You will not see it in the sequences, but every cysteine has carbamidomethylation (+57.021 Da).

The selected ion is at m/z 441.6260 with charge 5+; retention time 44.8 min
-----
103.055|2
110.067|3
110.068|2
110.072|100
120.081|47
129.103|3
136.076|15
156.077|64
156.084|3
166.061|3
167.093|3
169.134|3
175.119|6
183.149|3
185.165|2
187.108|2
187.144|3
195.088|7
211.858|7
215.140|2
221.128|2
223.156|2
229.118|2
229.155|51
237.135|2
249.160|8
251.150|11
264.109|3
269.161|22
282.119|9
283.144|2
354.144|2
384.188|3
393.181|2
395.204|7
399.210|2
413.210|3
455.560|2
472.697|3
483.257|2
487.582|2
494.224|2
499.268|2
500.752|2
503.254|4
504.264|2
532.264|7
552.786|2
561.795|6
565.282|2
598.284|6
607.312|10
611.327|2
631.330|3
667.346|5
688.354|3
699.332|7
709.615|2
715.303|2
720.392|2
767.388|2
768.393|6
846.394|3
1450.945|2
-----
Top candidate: VSGHLHVGHTPVHFTDVDLH [almost certain, 99%]
PTMs: none
Formula: C99H146N30O28
Calculated mass: 2203.0923 Da
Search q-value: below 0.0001
Organism: Homo sapiens
Residues the ladder does not order: V1-S2, G3-H6, V7-P11
Interpreted peaks: 110.07 (H immonium); 156.08 (y1); 120.08 (F immonium); 269.16 (y2); 251.15 (y2-H2O); 282.12 (int SGH); 195.09 (int GH); 395.20 (int SGHL); 699.33 (y6); 598.28 (y5); 561.80 (b11^2); 384.19 (y3); 631.33 (b6); 167.09 (int GH-CO); 264.11 (int SGH-H2O); 846.39 (y7); 237.14 (int HV); 483.26 (y4); 504.26 (b10-H2O^2); 229.12 (int DL); 187.11 (b2); 552.79 (b11-H2O^2); 611.33 (b12^2)

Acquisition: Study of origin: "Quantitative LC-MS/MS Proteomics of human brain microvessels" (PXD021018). Sample: Homo sapiens. Sample conditions: material: brain microvessels; extract: tryptic peptides (FASP). Proteolysis: trypsin. The peptide ions were fragmented by HCD; the mass spectrometer was Q Exactive HF.